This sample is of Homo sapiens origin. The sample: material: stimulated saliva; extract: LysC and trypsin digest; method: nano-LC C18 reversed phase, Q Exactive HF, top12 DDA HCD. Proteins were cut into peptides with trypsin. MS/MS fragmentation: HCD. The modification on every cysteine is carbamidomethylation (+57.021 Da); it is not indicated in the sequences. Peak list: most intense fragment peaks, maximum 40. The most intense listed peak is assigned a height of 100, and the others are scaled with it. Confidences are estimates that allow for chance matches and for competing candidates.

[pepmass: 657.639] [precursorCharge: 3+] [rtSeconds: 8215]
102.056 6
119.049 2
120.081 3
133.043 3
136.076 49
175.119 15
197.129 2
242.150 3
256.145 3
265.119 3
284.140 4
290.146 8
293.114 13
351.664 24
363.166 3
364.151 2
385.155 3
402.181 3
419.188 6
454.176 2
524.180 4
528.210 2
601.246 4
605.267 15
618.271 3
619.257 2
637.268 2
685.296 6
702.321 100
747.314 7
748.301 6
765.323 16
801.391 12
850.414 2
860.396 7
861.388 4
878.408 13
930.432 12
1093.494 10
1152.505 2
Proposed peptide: QLCSFEIYEVPWEDR
Match confidence: 0.70
Close rivals: QLCSFQ(deam)IYEVPWEDR (0.20)
Another sequence also explains some of the peaks.
Assignments, taking the likeliest candidate: immonium E at 102.056; immonium F at 120.081; immonium C(cam) at 133.043; immonium Y at 136.076; y1 at 175.119; int VP at 197.129; b2 at 242.150; int PW-CO at 256.145; int YE-CO at 265.119; int PW at 284.140; y2 at 290.146; int YE at 293.114; y5++ at 351.664; int SFE at 364.151; b3-NH3 at 385.155; b3 at 402.181; y3 at 419.188; int CSFE at 524.180; int PWED at 528.210; y4 at 605.267; b5-H2O at 618.271; b5-NH3 at 619.257; y5-NH3 at 685.296; y5 at 702.321; b6-H2O at 747.314; b6-NH3 at 748.301; b6 at 765.323; y6 at 801.391; a7 at 850.414; b7-H2O at 860.396; b7-NH3 at 861.388; b7 at 878.408; y7 at 930.432; y8 at 1093.494; b9-H2O at 1152.505